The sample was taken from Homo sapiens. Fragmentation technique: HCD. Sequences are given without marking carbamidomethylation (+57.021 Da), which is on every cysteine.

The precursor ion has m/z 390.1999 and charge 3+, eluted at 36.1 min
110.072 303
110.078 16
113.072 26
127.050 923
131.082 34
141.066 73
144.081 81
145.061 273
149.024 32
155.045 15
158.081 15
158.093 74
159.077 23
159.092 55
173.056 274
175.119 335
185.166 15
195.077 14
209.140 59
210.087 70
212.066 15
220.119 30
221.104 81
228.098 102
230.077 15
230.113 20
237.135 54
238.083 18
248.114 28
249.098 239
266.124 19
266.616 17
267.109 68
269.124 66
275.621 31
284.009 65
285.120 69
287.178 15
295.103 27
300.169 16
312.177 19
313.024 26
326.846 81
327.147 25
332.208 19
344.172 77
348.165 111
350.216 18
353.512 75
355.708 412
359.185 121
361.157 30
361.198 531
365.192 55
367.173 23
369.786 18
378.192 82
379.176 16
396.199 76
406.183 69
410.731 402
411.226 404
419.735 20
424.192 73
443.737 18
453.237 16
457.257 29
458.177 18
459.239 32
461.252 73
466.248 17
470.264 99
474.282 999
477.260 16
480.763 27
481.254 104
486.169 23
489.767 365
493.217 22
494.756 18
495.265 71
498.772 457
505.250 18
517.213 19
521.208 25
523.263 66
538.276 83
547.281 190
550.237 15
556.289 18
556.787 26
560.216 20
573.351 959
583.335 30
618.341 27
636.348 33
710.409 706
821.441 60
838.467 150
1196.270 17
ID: GDGTQHVLWR
Assignment confidence: 99%
PTMs: none; Calculated mass: 1167.5785 Da; Bonds covered: 9 of 9; Protein: Platelet-activating factor acetylhydrolase IB subunit alpha1 (PAFAH1B3, Q15102); Position in protein: 74-83; Species: Homo sapiens
Identified fragments: 474.28 is y3, 573.35 is y4, 710.41 is y5, 361.20 is y2, 498.77 is y8(2+), 355.71 is y5(2+), 411.23 is y6-17(2+), 489.77 is y8-18(2+), 175.12 is y1, 110.07 is immonium H, 173.06 is b2, 145.06 is a2, 547.28 is y9-18(2+), 838.47 is y6, 470.26 is y7(2+), 344.17 is y2-17, 158.09 is y1-17, 141.07 is int GT-18, 461.25 is y7-18(2+), 424.19 is int GTQH, 821.44 is y6-17, 209.14 is int HV-28, 365.19 is int QHV, 159.09 is immonium W, 237.14 is int HV, 131.08 is int GT-28, 457.26 is y3-17, 159.08 is int GT, 367.17 is int TQH, 230.11 is int TQ, 419.74 is y6(2+), 266.12 is int QH, 556.29 is y9(2+), 350.22 is int HVL, 300.17 is int LW, 212.07 is b3-18, 287.18 is y4(2+), 230.08 is b3, 155.05 is b2-18